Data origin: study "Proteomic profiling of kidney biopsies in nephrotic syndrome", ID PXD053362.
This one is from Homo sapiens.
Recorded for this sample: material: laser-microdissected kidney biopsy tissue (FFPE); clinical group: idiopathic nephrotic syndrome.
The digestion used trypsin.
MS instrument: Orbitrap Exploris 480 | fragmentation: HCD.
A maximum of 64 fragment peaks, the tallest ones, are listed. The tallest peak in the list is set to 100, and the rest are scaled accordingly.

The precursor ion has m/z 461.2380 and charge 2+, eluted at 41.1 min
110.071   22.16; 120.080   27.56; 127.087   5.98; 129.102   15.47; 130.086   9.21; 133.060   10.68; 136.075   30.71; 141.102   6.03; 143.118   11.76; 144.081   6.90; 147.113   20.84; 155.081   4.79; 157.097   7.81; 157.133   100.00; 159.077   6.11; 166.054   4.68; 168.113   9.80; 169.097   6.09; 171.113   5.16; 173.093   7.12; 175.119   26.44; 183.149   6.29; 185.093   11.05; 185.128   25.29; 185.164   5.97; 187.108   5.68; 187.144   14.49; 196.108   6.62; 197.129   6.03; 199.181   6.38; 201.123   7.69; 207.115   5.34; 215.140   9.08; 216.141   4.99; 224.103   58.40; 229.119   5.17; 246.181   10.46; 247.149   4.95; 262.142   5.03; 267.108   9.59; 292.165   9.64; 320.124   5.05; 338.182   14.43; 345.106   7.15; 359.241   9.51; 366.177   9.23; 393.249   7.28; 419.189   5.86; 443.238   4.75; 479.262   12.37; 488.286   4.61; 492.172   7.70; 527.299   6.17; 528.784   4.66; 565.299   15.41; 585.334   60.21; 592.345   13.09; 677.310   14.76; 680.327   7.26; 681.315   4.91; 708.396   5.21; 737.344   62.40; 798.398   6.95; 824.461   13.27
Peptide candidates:
  ALGDGDFVK - 0.99
Mods: none | Formula: C41H64N10O14 | Theoretical neutral mass: 920.4603 Da | Precursor error: +1.2 ppm | Share of listed intensity explained: 37% | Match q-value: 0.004 | Organism: Homo sapiens | Neutral mass: 920.461 Da | Peptide ends: one end was not made by the enzyme | Stretches of unproven order: A1-L2, G5-D6
Identified fragments: 157.133 [a2], 737.344 [y7], 120.080 [imm(F)], 185.128 [b2], 147.113 [y1], 129.102 [y1-H2O], 565.299 [y5], 246.181 [y2], 130.086 [y1-NH3], 393.249 [y3], 680.327 [y6], 345.106 [internal GDGD], 419.189 [internal GDFV], 320.124 [internal GDF]